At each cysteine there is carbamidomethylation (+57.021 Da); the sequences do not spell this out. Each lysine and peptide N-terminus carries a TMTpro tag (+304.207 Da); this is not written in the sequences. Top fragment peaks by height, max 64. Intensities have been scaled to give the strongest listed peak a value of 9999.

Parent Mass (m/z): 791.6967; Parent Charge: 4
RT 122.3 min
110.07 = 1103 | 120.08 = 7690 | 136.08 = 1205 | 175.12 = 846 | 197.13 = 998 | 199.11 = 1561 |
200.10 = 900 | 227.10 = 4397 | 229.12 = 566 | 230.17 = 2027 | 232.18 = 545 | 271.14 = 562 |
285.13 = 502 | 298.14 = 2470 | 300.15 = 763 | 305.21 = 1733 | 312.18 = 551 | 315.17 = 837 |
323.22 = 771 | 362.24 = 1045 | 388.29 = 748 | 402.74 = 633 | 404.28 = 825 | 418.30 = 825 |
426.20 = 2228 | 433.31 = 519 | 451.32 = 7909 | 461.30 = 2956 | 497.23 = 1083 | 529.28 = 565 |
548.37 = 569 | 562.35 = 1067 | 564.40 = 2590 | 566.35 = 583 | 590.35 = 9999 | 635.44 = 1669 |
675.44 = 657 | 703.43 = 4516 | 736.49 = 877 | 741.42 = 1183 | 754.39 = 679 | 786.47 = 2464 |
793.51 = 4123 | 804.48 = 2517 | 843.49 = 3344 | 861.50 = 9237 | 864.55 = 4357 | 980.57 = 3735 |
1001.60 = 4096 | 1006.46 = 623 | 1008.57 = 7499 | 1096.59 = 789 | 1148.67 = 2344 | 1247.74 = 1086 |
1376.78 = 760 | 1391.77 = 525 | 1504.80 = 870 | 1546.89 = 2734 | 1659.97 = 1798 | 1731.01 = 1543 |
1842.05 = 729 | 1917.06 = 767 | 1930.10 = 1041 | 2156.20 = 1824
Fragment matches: immonium H at 110.07, immonium F at 120.08, internal PE-CO at 199.11, internal AQ at 200.10, internal PE at 227.10, internal VE at 229.12, internal AQA at 271.14, internal FH at 285.13, internal PEA at 298.14, internal GLQ[Deamidated] at 300.15, cleaved tag at 305.21, b1 at 362.24, internal PEAQ at 426.20, a2 at 433.31, y1 at 451.32, b2 at 461.30, internal PEAQA at 497.23, a3 at 562.35, y2 at 564.40, b3 at 590.35, y3 at 635.44, a4 at 675.44, b4 at 703.43, y4 at 736.49, b5-H2O at 786.47, y5 at 793.51, b5 at 804.48, b6-H2O at 843.49, b6 at 861.50, y6 at 864.55, a7 at 980.57, y7 at 1001.60, b7 at 1008.57, y8 at 1148.67, y9 at 1247.74, y10 at 1376.78, b12 at 1504.80, y12 at 1546.89, y13 at 1659.97, y14 at 1731.01, y15-NH3 at 1842.05, y16 at 1930.10, y18 at 2156.20
Peptide call: GVEITGFPEAQALGLQ[Deamidated]VFHAGTALK
Probability correct: 98%
Error: +0.1 ppm | Backbone bonds with an ion: 21 of 24 | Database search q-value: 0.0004 | Protein: Trifunctional purine biosynthetic protein adenosine-3 (Gart, Q64737) | Position in protein: 351-375 | Taxon: Mus musculus

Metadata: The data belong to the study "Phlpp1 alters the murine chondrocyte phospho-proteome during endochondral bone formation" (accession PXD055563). The sample was sourced from Mus musculus. Conditions of this sample: material: chondrocytes; extract: total protein (unenriched); fraction: 10. Peptides were produced with trypsin as the protease. Instrument for these spectra: Orbitrap Fusion Lumos.